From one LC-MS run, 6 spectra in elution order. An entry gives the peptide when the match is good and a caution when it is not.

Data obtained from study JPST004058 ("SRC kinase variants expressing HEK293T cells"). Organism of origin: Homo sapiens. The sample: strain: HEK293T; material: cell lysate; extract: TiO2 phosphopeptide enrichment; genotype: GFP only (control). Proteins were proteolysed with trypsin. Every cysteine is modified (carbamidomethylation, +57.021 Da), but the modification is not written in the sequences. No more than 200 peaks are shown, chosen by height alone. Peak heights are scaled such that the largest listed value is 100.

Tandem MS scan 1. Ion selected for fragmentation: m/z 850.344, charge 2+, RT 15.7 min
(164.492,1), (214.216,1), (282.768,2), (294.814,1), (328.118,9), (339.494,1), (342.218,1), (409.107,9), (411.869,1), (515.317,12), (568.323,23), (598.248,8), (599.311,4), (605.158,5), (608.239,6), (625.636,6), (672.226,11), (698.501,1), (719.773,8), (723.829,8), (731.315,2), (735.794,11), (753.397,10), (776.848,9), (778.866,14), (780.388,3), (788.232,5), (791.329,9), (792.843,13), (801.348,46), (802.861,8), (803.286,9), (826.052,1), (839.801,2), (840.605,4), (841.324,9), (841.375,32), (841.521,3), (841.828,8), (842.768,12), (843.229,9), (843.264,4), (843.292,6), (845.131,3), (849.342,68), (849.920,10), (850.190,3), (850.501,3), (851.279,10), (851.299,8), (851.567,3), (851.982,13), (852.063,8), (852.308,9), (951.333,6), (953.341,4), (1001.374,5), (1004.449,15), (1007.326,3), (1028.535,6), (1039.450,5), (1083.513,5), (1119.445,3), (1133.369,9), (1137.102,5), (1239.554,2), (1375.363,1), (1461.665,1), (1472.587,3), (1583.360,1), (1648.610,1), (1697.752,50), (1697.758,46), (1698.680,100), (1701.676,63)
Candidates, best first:
  T[Phospho]QDPSSPGTT[Phospho]PPQAR: low
  TQDPSS[Phospho]PGTT[Phospho]PPQAR: very low
  TQDPS[Phospho]SPGTT[Phospho]PPQAR: very low
The doubt is over which residue is modified.
Neutral mass: 1698.673 Da
Matched peaks under the best match: y5 = 568.323, b6-H3PO4 = 598.248, y6-H2O = 731.315, prec-H3PO4 2+ = 801.348, prec-H2O 2+ = 841.324, prec-H2O 2+ iso1 = 841.828, b9 = 951.333, y9 = 1004.449

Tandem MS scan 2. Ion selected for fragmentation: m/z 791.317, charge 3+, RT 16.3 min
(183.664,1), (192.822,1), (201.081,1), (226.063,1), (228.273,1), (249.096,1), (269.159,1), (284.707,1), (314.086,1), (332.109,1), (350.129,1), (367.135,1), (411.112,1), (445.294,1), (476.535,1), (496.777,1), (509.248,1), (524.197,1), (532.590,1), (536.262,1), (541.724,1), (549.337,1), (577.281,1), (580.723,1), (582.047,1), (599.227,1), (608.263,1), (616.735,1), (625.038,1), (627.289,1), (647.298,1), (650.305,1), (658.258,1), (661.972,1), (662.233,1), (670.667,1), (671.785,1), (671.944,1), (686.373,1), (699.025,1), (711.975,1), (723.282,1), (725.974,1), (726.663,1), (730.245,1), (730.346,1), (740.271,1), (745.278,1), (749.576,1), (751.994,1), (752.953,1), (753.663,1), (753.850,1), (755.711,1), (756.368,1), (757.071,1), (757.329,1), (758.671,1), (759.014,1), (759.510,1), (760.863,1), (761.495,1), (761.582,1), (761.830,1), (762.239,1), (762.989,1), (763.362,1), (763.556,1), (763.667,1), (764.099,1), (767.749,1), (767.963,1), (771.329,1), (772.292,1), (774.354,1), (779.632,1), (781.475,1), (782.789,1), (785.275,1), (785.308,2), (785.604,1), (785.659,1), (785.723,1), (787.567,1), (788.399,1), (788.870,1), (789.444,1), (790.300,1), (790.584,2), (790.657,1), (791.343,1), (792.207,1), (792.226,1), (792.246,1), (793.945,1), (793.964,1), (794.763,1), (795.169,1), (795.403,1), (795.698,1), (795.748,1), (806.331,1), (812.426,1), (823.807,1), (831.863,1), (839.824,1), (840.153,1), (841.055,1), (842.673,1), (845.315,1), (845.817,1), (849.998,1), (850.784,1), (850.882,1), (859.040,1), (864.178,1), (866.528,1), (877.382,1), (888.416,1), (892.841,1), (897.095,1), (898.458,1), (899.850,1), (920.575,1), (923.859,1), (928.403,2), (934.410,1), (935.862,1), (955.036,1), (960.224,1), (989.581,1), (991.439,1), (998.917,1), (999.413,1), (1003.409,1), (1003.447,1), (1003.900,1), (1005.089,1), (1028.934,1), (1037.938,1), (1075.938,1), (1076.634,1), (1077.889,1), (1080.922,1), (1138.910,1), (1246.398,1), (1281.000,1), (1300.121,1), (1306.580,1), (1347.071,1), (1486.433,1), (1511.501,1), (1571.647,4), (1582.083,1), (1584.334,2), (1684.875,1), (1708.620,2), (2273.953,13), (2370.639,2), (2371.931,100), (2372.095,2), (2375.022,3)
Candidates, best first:
  AKS[Phospho]PISSGSGGS[Phospho]HMSGTSSSSGMK: very low
  AKS[Phospho]PISSGS[Phospho]GGSHMSGTSSSSGMK: very low
  AKS[Phospho]PISS[Phospho]GSGGSHMSGTSSSSGMK: very low
  AKS[Phospho]PIS[Phospho]SGSGGSHMSGTSSSSGMK: very low
The doubt is over which residue is modified.
Neutral mass: 2370.929 Da
Matched peaks under the best match: b3-H3PO4 = 269.159, b3 = 367.135, y5 = 509.248, b5 = 577.281, b13-H3PO4 2+ = 608.263, y16 2+ = 782.789, prec-H2O 3+ = 785.308, b17 2+ = 845.315, y18-H2O 2+ = 845.817, b9-H2O = 877.382, y10 = 928.403, b10-H2O = 934.410, b11-H2O = 991.439, b22-H3PO4 2+ = 998.917, b22-H3PO4 2+ iso1 = 999.413, y21 2+ = 1003.409, y22-H2O 2+ = 1077.889, y18 = 1708.620, prec = 2371.931

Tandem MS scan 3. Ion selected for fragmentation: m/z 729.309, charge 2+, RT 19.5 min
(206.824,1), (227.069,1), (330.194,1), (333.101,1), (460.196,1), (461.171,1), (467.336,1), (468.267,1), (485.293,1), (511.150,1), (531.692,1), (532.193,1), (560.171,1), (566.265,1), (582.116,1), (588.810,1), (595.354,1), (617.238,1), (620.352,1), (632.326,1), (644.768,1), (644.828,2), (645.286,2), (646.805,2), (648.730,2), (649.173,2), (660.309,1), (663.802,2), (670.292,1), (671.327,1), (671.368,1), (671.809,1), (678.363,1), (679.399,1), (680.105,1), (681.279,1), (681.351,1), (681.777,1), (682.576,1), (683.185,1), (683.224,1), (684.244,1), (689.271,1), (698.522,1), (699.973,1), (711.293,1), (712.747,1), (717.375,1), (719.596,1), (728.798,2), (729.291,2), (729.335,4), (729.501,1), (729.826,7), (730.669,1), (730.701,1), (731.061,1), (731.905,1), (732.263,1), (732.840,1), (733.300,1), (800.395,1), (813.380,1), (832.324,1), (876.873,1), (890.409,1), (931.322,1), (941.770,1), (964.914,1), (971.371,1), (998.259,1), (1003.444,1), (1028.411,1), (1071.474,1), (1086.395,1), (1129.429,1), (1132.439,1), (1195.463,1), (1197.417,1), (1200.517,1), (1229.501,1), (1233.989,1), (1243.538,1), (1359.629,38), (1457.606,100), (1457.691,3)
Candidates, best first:
  VEDS[Phospho]FEGERPGR: fairly high
Share of listed intensity explained: 50%; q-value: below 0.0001; Neutral mass: 1456.603 Da
Matched peaks: y4-NH3 = 468.267, y4 = 485.293, b4 = 511.150, y10-H3PO4 2+ = 566.265, y6 = 671.368, b6-H3PO4 = 689.271, y7 = 800.395, b9 = 1129.429, y10 = 1229.501, prec = 1457.606

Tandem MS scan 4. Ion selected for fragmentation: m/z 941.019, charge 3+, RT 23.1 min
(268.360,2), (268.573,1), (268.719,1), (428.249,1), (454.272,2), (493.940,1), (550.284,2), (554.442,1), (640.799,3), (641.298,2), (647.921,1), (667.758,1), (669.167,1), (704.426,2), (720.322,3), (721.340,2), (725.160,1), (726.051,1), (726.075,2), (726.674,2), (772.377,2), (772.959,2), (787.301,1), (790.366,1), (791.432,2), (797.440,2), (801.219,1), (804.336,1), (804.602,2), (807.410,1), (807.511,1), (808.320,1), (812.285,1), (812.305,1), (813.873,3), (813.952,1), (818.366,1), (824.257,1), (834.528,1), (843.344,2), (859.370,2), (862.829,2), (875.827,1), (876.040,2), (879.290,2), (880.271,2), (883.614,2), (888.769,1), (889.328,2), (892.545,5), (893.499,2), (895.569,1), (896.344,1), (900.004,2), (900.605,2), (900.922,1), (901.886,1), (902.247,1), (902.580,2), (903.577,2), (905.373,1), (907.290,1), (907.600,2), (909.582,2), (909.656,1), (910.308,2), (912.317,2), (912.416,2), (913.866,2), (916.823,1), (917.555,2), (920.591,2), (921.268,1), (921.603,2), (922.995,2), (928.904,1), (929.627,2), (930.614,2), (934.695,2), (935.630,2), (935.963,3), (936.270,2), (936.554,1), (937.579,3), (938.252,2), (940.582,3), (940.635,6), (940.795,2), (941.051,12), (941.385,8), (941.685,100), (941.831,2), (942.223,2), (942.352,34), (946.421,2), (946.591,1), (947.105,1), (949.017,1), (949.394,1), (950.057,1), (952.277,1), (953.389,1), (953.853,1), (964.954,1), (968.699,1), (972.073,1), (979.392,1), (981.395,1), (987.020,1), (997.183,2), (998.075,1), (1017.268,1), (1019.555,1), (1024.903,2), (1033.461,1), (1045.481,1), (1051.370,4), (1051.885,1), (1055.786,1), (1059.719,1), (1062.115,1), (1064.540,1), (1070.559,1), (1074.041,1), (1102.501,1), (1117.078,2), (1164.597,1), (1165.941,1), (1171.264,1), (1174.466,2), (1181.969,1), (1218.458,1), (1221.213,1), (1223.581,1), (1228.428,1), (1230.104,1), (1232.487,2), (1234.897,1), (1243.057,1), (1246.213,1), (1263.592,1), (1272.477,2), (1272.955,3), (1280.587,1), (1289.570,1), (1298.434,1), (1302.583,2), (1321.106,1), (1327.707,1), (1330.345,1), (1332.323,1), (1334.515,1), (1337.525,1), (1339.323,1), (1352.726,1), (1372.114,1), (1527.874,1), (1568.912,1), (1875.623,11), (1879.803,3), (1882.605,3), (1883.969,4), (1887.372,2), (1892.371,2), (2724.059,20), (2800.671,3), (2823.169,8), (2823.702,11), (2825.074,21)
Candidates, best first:
  RCQTAEADS[Phospho]ES[Phospho]DHEVPEPESEMK: low
  RCQT[Phospho]AEADS[Phospho]ESDHEVPEPESEMK: very low
The doubt is over which residue is modified.
Neutral mass: 2820.035 Da
Matched peaks under the best match: y6 = 720.322, b13 2+ = 824.257, b14-NH3 2+ = 880.271, b14 2+ = 888.769, b15-H3PO4 2+ = 889.328, y15-H3PO4 2+ = 896.344, y8 = 946.421, y16-H3PO4 2+ = 953.853, y9 = 1045.481, b17 2+ = 1051.370, b10 = 1228.428, b15 = 1875.623

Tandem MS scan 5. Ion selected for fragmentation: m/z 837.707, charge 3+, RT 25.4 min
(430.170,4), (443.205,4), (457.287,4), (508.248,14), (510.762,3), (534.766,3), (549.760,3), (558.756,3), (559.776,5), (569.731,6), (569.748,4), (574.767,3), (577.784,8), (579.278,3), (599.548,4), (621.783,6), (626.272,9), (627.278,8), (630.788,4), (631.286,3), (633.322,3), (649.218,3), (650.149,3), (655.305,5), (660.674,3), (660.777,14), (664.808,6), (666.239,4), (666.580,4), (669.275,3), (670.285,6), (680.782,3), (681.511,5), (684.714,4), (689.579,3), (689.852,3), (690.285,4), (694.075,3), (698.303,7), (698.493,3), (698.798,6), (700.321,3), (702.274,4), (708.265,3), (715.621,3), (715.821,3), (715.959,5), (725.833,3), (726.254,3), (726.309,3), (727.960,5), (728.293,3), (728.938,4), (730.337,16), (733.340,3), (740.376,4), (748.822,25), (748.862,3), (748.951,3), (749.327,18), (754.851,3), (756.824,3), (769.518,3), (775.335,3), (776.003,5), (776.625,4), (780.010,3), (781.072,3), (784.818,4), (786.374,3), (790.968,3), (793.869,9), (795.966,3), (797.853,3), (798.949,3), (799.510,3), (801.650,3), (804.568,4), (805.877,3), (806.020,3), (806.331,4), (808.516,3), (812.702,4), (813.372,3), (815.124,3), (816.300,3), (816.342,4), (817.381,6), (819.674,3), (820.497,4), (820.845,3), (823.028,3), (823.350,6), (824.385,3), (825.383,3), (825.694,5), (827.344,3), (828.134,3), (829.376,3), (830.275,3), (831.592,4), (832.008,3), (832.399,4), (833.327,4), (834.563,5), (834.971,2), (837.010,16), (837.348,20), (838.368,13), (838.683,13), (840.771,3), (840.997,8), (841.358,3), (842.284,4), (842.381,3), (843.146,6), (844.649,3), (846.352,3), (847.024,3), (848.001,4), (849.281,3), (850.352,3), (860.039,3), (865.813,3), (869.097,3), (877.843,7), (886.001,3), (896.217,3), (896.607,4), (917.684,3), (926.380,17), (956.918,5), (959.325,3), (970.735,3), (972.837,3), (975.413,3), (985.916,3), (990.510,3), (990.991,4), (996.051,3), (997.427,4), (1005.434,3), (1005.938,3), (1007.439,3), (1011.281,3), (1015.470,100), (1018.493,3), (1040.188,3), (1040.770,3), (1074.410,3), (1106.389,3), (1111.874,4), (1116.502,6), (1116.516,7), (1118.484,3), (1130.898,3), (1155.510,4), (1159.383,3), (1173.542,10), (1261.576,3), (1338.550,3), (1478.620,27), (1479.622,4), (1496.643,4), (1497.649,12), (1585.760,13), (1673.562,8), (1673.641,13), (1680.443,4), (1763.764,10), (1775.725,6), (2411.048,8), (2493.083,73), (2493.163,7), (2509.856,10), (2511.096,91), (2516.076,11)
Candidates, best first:
  S[Phospho]RSLSNSNPDISGTPTSPDDEVR: very low
  SRSLS[Phospho]NSNPDISGTPTSPDDEVR: very low
  SRSLSNS[Phospho]NPDISGTPTSPDDEVR: very low
  SRS[Phospho]LSNSNPDISGTPTSPDDEVR: very low
The doubt is over which residue is modified.
Neutral mass: 2510.099 Da
Matched peaks under the best match: y9 2+ = 508.248, y10-H2O 2+ = 549.760, y10 2+ = 558.756, b10 2+ = 569.731, y12-H2O 2+ = 621.783, b11 2+ = 626.272, y12 2+ = 630.788, y12 2+ iso1 = 631.286, b12-H2O 2+ = 660.777, b13 2+ = 698.303, b13 2+ iso1 = 698.798, b6-NH3 = 708.265, y6 = 730.337, b14 2+ = 748.822, b14 2+ iso1 = 749.327, y7 = 817.381, b8 = 926.380, y19-NH3 2+ = 985.916, b19 2+ = 997.427, b9-H2O = 1005.434, y9 = 1015.470, y10 = 1116.516, y11-H2O = 1155.510, y11 = 1173.542, b12 = 1338.550, b14-H2O = 1478.620, b14-H2O iso1 = 1479.622, b14 = 1496.643, y15 = 1585.760, b17-H2O = 1763.764, prec = 2511.096

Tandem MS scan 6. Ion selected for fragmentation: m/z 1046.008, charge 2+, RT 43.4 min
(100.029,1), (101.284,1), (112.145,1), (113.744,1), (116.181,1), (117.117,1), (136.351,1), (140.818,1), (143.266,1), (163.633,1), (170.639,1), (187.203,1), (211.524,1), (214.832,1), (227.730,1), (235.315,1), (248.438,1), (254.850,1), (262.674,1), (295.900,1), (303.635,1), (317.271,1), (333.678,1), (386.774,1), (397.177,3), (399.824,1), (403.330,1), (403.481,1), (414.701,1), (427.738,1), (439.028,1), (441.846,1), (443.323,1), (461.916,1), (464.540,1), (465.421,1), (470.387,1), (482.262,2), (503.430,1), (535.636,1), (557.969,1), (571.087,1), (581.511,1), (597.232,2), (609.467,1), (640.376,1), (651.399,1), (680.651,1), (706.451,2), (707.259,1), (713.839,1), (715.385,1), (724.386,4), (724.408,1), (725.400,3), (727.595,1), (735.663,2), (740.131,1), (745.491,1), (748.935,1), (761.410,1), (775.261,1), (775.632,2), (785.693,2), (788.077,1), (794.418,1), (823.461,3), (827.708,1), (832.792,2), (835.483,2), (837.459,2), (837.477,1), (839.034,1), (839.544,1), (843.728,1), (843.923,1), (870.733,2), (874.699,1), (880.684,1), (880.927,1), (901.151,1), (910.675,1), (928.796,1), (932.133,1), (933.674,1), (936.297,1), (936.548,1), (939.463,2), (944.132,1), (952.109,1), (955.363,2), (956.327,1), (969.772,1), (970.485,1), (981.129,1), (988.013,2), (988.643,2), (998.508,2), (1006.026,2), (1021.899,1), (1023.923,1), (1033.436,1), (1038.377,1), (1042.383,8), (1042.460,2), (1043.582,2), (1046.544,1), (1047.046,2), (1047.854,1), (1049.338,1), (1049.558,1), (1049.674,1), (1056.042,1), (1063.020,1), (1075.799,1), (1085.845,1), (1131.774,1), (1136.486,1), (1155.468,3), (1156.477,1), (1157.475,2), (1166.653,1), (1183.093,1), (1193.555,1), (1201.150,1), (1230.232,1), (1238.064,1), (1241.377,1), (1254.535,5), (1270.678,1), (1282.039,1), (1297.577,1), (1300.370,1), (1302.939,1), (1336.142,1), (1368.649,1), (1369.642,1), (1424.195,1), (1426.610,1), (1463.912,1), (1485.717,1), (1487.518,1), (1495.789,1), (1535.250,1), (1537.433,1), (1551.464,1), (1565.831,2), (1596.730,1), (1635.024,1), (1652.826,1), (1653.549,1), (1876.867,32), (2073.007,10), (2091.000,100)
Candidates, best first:
  LTPSPDIIVLSDNEASS[Phospho]PR: medium
  LTPSPDIIVLSDNEAS[Phospho]SPR: very low
The doubt is over which residue is modified.
Neutral mass: 2090.001 Da
Matched peaks under the best match: y5 = 597.232, b7 = 724.386, b8 = 837.477, b9 = 936.548, y8 = 955.363, y9 = 1042.383, y10 = 1155.468, y10 iso1 = 1156.477, y11 = 1254.535, b15 = 1565.831, b16 = 1652.826, y17 = 1876.867, prec = 2091.000